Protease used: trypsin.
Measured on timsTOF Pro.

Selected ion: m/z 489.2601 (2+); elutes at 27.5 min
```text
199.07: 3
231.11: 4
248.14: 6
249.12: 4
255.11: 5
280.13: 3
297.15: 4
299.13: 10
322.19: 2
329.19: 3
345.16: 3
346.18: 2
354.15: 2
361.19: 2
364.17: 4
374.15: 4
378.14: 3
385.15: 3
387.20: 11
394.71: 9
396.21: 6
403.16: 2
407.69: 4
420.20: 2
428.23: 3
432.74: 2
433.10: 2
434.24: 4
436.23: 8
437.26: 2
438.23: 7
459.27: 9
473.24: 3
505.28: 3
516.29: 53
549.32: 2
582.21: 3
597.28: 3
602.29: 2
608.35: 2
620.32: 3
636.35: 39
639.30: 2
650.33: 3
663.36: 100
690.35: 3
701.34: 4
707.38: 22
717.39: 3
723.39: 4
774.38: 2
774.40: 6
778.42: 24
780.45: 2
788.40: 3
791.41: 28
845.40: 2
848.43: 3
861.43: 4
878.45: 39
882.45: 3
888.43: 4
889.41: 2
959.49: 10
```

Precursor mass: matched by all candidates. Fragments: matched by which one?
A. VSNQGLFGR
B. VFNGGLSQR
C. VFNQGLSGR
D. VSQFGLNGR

Answer: D (VSQFGLNGR).

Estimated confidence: confident
Ion assignments:
- 663.36: y6+
- 516.29: y5+
- 878.45: y8+
- 791.41: y7+
- 459.27: y4+
- 396.21: y7++
- 297.15: b3-H2O+
- 861.43: y8-NH3+
- 346.18: y3+